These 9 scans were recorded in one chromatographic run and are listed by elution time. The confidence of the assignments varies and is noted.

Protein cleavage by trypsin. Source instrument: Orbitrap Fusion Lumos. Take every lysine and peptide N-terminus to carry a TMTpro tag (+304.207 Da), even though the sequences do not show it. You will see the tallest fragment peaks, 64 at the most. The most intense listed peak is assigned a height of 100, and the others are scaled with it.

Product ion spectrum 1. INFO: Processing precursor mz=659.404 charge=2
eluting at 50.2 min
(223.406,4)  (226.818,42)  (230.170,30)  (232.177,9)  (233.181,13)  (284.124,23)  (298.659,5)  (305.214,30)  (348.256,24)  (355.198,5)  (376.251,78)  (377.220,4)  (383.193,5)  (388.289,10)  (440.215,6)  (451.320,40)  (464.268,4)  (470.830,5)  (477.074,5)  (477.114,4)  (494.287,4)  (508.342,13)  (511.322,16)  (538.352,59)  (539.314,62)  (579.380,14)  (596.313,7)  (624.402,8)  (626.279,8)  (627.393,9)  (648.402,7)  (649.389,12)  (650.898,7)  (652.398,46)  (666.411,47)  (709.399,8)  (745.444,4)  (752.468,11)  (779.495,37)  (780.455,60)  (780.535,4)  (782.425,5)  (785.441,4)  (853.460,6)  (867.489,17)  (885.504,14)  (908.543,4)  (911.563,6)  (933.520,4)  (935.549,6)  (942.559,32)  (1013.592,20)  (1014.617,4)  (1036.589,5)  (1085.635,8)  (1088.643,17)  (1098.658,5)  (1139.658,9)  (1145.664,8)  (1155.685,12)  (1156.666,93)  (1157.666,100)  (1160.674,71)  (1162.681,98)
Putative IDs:
1) AYLSAGK [tentative, 60%]
Ions assigned: b1 376.251, b2 539.314, y4 666.411, b3 652.398, y1 451.320, y5 779.495, y6 942.559, cleaved tag 305.214, a1 348.256, b6 867.489, a2 511.322, y3 579.380, y2 508.342, y4-NH3 649.389, a3 624.402, y4-H2O 648.402, prec-NH3²⁺ 650.898

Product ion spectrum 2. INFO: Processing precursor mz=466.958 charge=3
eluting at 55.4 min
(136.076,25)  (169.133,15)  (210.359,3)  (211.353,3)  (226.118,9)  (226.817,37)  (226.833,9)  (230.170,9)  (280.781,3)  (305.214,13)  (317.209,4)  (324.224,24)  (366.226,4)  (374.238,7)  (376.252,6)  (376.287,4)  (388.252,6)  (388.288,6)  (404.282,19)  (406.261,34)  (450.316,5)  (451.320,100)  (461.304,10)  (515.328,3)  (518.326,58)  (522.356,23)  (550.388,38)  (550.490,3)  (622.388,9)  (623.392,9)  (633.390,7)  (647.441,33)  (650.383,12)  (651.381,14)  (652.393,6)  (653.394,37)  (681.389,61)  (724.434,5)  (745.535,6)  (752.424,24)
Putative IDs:
1) VGGYAPVK [confident, 99%]
Ions assigned: y1 451.320, b4 681.389, b3 518.326, y2 550.388, a4 653.394, y3 647.441, imm(Y) 136.076, b5 752.424, y3²⁺ 324.224, b1 404.282, cleaved tag 305.214, b2 461.304, a5 724.434, a1 376.287

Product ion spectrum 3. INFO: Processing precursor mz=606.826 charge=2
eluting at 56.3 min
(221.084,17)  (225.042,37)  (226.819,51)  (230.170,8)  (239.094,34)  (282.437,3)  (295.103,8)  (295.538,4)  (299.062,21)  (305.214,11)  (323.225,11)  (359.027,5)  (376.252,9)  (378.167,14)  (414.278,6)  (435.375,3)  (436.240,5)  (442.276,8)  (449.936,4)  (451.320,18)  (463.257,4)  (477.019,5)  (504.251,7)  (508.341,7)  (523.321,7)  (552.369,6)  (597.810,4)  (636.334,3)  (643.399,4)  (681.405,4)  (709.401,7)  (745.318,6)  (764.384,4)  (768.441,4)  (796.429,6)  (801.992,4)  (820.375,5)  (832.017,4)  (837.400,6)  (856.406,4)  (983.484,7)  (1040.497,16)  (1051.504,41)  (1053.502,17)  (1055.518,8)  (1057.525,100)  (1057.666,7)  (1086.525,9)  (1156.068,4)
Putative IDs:
1) AFWSQNR [tentative, 40%]
Ions assigned: cleaved tag 305.214, b1 376.252, b2 523.321, y4 504.251, b3 709.401, y6 837.400, b4 796.429, y6-NH3 820.375, a4 768.441, a3 681.405

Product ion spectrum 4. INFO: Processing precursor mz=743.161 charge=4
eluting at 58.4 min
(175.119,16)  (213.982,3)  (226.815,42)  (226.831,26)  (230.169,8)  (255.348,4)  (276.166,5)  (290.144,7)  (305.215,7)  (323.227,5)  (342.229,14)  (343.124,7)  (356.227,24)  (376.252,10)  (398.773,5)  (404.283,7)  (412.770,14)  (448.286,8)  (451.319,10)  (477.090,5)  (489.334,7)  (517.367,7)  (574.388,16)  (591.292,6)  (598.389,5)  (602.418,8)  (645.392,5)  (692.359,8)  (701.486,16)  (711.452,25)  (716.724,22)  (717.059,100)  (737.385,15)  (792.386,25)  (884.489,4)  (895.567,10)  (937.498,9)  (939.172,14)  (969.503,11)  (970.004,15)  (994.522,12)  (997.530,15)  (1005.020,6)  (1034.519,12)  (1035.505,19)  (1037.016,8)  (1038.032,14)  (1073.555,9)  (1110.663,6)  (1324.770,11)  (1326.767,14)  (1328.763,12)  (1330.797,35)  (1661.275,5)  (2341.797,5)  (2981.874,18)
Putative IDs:
1) VIGHLAHGNLEYKHPYLEDR [confident, 99%]
Ions assigned: y6 792.386, b4 711.452, b4²⁺ 356.227, y1 175.119, b3 574.388, y13²⁺+i 970.004, y14²⁺ 1038.032, b5²⁺ 412.770, y13²⁺ 969.503, b6 895.567, y15²⁺ 1073.555, y14³⁺ 692.359, b6²⁺ 448.286, y2 290.144, b1 404.283, b2 517.367, cleaved tag 305.215

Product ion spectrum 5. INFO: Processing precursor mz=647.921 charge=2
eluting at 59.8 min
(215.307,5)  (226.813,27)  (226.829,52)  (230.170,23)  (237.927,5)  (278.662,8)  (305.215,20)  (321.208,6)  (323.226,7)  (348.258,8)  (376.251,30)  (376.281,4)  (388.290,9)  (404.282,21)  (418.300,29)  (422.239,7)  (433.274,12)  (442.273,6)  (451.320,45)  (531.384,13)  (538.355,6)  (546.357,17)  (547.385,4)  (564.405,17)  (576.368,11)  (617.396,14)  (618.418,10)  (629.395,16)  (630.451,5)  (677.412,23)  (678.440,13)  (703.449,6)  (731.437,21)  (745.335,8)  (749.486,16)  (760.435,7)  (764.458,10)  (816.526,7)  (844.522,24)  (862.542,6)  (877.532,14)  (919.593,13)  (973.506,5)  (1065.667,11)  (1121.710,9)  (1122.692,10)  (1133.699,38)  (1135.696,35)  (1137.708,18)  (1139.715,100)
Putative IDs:
1) AGLANLK [fairly confident, 85%]
Ions assigned: y1 451.320, b1 376.251, b6 844.522, b5 731.437, cleaved tag 305.215, b3 546.357, y2 564.405, y4 749.486, b4 617.396, y6 919.593, b2 433.274, a1 348.258, a6 816.526

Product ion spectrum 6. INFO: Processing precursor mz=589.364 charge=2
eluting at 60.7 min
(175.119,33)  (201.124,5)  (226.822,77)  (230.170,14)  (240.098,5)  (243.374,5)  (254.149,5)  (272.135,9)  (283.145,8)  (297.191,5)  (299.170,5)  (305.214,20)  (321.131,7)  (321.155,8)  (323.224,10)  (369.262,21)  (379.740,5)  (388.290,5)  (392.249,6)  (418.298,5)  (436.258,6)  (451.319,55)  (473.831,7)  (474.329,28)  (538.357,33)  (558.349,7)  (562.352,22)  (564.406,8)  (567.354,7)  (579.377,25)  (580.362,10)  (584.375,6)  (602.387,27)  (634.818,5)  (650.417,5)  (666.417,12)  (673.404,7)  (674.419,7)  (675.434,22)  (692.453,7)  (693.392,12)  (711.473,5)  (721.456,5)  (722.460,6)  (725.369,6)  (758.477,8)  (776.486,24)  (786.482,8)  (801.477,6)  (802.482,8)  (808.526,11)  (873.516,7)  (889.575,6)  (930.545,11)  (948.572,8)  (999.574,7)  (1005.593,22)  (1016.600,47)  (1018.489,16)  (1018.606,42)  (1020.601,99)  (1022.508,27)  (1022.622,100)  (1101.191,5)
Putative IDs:
1) SLGLTLNR [fairly confident, 90%]
Ions assigned: y1 175.119, b5 776.486, b4 675.434, b3 562.352, cleaved tag 305.214, prec-H2O²⁺ 580.362, y2-NH3 272.135, b5-H2O 758.477, y7 786.482, y6 673.404, b1 392.249, b6 889.575
Probable co-eluting peptide: PLSAQQLAAQK (3+, m/z 588.36): y1 451.319, y2 579.377, b3 602.387, y3 650.417, y4 721.456, b5 801.477

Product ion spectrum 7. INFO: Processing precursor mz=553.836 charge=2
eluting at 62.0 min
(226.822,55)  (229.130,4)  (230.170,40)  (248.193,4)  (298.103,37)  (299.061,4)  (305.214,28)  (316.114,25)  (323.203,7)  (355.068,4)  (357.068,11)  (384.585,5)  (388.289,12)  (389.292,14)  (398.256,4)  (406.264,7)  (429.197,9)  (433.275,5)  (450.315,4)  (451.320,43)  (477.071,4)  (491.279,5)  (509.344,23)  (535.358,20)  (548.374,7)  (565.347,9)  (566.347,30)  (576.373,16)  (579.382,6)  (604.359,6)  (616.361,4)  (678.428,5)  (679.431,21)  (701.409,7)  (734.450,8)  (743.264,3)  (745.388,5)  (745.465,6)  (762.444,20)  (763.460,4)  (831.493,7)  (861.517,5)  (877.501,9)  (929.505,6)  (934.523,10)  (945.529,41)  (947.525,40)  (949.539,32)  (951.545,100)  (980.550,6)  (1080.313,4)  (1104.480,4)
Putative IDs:
1) TLGWVAR [tentative, 55%]
Ions assigned: cleaved tag 305.214, b4 762.444, b3 576.373, a4 734.450, y6 701.409, b1 406.264, a3 548.374, b5 861.517, y2-NH3 229.130

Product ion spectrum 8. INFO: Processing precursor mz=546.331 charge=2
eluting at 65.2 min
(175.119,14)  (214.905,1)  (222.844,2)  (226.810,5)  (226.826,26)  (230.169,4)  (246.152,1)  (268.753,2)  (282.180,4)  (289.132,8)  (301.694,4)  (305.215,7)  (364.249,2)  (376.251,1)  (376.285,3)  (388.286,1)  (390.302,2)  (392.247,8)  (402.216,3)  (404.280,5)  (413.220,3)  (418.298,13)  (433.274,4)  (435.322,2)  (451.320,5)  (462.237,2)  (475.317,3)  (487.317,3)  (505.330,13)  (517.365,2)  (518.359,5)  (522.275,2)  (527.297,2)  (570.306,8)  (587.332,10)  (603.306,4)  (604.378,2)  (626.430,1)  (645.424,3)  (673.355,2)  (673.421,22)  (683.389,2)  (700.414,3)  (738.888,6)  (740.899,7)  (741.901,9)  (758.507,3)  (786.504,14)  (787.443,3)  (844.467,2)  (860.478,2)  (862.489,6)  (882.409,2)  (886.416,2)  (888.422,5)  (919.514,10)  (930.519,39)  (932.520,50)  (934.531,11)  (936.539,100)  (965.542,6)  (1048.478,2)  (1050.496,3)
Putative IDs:
1) SLPALMR [leaning, 75%]
Ions assigned: b4 673.421, b5 786.504, y1 175.119, b2 505.330, y5 587.332, y5-NH3 570.306, y2-NH3 289.132, b1 392.247, cleaved tag 305.215, LPA internal 282.180, y3-NH3 402.216, PALM internal 413.220, b2-H2O 487.317, y6 700.414, a5 758.507, a4 645.424, y6-NH3 683.389, a1 364.249

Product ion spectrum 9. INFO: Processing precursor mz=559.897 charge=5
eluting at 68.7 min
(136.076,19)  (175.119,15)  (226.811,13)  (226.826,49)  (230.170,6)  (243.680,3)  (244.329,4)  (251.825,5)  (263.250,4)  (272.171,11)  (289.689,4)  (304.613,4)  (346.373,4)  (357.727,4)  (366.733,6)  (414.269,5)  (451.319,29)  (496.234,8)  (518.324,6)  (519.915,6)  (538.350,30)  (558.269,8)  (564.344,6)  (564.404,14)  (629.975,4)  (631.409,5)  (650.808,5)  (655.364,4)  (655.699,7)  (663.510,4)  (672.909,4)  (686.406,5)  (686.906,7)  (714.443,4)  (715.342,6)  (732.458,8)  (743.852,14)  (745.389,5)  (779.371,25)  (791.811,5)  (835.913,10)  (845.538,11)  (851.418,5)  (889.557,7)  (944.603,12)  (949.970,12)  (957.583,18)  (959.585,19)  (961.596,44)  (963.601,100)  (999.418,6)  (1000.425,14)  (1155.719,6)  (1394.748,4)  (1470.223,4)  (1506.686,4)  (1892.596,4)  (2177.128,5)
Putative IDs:
1) MYQHHNWQGALLDYPVSK [fairly confident, 90%]
Ions assigned: y2 538.350, y1 451.319, b10²⁺ 779.371, imm(Y) 136.076, b9²⁺ 743.852, b13²⁺ 949.970, b11²⁺ 835.913, b9³⁺ 496.234, b6²⁺ 558.269, b10³⁺ 519.915, b8²⁺ 715.342